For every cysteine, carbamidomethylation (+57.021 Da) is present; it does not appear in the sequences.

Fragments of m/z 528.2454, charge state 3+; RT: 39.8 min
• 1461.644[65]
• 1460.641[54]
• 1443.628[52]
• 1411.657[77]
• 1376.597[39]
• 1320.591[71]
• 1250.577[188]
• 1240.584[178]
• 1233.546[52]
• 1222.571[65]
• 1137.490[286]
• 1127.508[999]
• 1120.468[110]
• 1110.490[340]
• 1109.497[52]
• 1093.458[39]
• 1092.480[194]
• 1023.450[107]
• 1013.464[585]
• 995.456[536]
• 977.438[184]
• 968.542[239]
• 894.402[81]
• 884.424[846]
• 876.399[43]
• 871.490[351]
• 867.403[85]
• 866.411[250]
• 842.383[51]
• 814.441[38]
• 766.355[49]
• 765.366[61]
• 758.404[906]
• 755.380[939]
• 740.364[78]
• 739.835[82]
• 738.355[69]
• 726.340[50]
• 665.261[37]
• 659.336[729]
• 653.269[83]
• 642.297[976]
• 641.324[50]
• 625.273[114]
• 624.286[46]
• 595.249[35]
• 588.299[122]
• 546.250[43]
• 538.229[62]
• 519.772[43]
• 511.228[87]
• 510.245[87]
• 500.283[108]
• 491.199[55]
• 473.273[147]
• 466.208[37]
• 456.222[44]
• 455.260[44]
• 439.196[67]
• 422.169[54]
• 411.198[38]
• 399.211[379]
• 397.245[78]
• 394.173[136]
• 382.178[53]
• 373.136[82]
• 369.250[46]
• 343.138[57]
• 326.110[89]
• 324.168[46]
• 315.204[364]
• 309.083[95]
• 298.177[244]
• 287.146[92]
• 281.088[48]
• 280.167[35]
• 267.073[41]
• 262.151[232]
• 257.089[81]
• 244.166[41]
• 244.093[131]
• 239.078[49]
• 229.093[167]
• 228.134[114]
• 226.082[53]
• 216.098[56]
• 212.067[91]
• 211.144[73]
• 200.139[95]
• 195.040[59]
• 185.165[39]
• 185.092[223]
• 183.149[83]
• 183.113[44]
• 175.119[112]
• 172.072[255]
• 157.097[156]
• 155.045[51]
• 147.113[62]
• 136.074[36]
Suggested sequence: NGGNLNEELNEHSR
Chance of being right: 99%
Not ruled out: -
Modified residues: none; Molecular formula: C62H99N23O26; Intensity explained: 53%; Backbone bonds with an ion: 11 of 13; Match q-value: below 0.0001; From protein: Uncharacterized protein (g.37650, A0A1B6GP07)
Matched peaks: 155.045 is b2-NH3, 172.072 is b2, 175.119 is y1, 200.139 is internal NL-CO, 212.067 is b3-NH3, 216.098 is internal NE-CO, 226.082 is internal NE-H2O, 228.134 is internal NL, 229.093 is b3, 244.093 is internal NE, 262.151 is y2, 326.110 is b4-NH3, 343.138 is b4, 373.136 is internal NEE, 399.211 is y3, 439.196 is b5-NH3, 456.222 is b5, 510.245 is y4-H2O, 511.228 is y4-NH3, 624.286 is y5-H2O, 625.273 is y5-NH3, 642.297 is y5, 738.355 is y6-NH3, 755.380 is y6, 866.411 is y7-H2O, 867.403 is y7-NH3, 884.424 is y7, 995.456 is y8-H2O, 1013.464 is y8, 1109.497 is y9-H2O, 1110.490 is y9-NH3, 1127.508 is y9, 1240.584 is y10, 1411.657 is y12

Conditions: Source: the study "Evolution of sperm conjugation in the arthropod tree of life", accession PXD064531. Experimental condition: organism: Cuerna striata; material: spermatostyles (pooled from several males); extract: SDS-PAGE gel slice, in-gel tryptic digest; fraction: gel slice 2. Proteolysis: trypsin. The peptides were measured on Orbitrap Fusion Lumos.